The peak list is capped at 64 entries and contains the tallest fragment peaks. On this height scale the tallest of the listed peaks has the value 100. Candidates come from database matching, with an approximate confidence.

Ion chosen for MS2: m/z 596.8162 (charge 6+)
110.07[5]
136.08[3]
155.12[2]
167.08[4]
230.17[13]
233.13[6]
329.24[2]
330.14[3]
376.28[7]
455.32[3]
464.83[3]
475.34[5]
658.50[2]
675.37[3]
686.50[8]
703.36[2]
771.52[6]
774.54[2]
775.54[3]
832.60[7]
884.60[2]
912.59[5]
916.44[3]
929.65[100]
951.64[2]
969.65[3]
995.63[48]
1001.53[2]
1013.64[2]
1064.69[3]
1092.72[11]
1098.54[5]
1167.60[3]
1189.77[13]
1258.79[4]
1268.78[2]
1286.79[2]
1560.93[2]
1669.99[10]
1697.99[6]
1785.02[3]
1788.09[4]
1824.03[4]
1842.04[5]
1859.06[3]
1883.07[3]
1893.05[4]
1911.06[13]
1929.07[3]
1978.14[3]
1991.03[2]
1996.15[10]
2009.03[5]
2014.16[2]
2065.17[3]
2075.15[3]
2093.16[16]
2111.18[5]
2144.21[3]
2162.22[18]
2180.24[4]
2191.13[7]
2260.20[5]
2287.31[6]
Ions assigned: {"Imm-H": 110.07, "Imm-Y": 136.08, "cleaved tag": 230.17, "b1": 329.24, "y1": 376.28, "K[+229.1629]P internal": 455.32, "y2": 475.34, "a2": 658.50, "b2": 686.50, "y3": 832.60, "a4": 884.60, "b4": 912.59, "y4": 929.65, "b5-H2O": 995.63, "b5": 1013.64, "y5": 1092.72, "y6": 1189.77, "y7-H3PO4": 1258.79, "b10-H3PO4": 1560.93, "b11-H3PO4": 1697.99, "b12-H3PO4": 1785.02, "b13-H3PO4": 1842.04, "b14-H3PO4": 2009.03}
Sequence: [+229.1629]-VK[+229.1629]PETPPRQS[+79.9663]HSGS[+79.9663]IS[+79.9663]PYPK[+229.1629]VK[+229.1629], leaning / [+229.1629]-VK[+229.1629]PETPPRQSHS[+79.9663]GS[+79.9663]IS[+79.9663]PYPK[+229.1629]VK[+229.1629], doubtful / [+229.1629]-VK[+229.1629]PET[+79.9663]PPRQSHSGS[+79.9663]IS[+79.9663]PYPK[+229.1629]VK[+229.1629], doubtful
Localization is not certain.
Organism: Homo sapiens

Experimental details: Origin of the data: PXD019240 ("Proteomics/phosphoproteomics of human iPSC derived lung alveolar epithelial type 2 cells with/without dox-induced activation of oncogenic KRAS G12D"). The sample originates from Homo sapiens. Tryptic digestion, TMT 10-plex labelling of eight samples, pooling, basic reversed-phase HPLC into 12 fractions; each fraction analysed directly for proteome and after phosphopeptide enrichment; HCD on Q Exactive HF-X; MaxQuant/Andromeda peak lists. Sample details: strain: iPSC line with NKX2-1 GFP and SFTPC tdTomato reporters; material: iPSC-derived alveolar epithelial type 2 cells; genotype: doxycycline-inducible KRAS G12D in AAVS1; extract: phosphopeptide enrichment; tmt mix: doxycycline vs vehicle. enzyme=trypsin. The spectra were recorded on Q Exactive HF-X. Where isotope peaks gave a fragment's charge, it was converted to its singly charged m/z.